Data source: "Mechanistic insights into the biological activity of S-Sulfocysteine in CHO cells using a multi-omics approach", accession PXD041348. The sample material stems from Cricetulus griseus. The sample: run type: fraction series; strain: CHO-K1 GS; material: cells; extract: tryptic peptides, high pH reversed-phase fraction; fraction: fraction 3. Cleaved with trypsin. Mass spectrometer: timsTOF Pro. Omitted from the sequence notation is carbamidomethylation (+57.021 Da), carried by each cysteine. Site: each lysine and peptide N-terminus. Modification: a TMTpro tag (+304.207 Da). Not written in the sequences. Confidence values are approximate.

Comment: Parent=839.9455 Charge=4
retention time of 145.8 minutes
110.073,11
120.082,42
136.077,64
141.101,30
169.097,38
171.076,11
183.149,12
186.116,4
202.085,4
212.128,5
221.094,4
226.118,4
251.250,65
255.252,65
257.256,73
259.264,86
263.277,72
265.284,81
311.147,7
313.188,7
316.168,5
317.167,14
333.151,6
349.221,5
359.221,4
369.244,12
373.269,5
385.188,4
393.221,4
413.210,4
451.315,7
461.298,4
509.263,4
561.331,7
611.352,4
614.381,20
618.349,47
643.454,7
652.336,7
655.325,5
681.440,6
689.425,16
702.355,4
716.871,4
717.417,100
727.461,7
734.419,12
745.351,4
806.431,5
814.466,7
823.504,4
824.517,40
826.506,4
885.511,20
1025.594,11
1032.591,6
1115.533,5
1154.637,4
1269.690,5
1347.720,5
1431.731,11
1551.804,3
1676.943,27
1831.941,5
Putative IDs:
* AGGAGVPAFYTSTGYGTLVQEGGSPIKY	strong, 90%
Modified residues: only the fixed ones
Monoisotopic mass: 3355.7586 Da
Precursor error: -1.7 ppm
Backbone bonds with an ion: 11 of 27
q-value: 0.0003
Neutral mass: 3355.753 Da
Specificity: one end was not made by the enzyme
Order not shown by the fragments: A1-A4, Y10-Q20, G22-S24, K27-Y28
Ion assignments: 614.381 y2 +KY | 727.461 y3 +I | 824.517 y4 +P | 1025.594 y7 +GGS | 1154.637 y8 +E | 561.331 b4 | 618.349 b5 +G | 717.417 b6 +V | 814.466 b7 +P | 885.511 b8 +A | 1032.591 b9 +F | 689.425 a6 | 120.082 imm(F) | 136.077 imm(Y)